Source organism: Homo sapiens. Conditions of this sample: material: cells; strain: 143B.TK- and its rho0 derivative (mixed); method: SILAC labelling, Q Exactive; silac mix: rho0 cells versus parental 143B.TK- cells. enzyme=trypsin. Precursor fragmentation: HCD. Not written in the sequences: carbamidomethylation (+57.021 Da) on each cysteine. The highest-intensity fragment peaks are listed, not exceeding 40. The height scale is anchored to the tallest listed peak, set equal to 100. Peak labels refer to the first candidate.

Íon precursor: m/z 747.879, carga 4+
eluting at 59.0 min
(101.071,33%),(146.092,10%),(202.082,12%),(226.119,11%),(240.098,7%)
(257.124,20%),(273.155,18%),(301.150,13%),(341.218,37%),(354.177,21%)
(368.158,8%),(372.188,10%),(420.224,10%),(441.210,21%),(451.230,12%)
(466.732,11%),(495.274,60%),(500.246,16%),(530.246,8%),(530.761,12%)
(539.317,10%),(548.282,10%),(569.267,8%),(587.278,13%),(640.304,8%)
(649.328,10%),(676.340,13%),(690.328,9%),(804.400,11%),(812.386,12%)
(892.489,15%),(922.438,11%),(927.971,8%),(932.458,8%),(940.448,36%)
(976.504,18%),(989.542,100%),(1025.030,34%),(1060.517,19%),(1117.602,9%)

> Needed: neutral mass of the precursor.
Taking the proton mass 1.00728 off the m/z and then multiplying by 4 gives 2987.487 Da.

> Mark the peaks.
101.071 immonium Q; 202.082 b3; 226.119 internal PQ; 257.124 internal QQ; 273.155 a4; 301.150 b4; 341.218 y3; 354.177 b5-18; 372.188 b5; 420.224 internal QPPP; 441.210 internal QSPQ; 451.230 internal PQQP; 495.274 y9^2; 500.246 b6; 539.317 y5; 548.282 internal PQQPP; 569.267 b7-18; 587.278 b7; 649.328 internal PPQQPT; 676.340 internal PPPQQQ; 812.386 b9; 892.489 y8; 922.438 b10-18; 927.971 y16^2; 940.448 b10; 976.504 y17^2; 989.542 y9; 1025.030 y18^2; 1117.602 y10

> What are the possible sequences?
GSGVAQSPQQPPPQQQQQQPPQQPTPPK
ID confidence: 99%

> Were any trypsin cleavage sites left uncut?
No missed cleavages.